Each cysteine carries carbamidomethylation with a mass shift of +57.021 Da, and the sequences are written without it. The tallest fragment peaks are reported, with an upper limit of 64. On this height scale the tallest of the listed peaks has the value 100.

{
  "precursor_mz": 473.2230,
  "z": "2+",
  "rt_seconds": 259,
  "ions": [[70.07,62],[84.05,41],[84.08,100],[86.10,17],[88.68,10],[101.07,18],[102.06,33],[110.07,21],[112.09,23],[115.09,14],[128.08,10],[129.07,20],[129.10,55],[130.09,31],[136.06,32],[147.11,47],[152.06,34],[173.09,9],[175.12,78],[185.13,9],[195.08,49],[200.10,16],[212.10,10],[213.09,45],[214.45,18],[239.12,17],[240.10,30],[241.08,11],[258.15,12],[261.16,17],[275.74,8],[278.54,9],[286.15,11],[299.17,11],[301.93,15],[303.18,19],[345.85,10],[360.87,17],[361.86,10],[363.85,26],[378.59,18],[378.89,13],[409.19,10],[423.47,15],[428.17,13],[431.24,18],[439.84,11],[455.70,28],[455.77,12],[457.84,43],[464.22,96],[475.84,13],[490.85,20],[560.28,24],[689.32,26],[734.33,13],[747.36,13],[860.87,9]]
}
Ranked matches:
* QQEEQQR - 0.99
Theoretical neutral mass: 944.4312 Da | Precursor mass error: +0.3 ppm | Intensity explained: 31% | Source protein: Transcriptional-regulating factor 1 (TRERF1, Q96PN7) | Position in protein: 1110-1116 | Residues the ladder does not order: none
Fragment ions: 175.12 (y1 +R), 303.18 (y2 +Q), 431.24 (y3 +Q), 560.28 (y4 +E), 689.32 (y5 +E), 409.19 (y6++ +Q), 286.15 (y2-NH3), 239.12 (b2-H2O), 240.10 (b2-NH3), 101.07 (a1), 464.22 (precursor-H2O++), 84.05 (immonium E-H2O), 102.06 (immonium E), 112.09 (immonium R-NH3)

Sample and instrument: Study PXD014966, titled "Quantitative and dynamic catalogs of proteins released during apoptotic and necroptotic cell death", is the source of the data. Material from Homo sapiens was analysed. Digestion: trypsin. These are HCD spectra.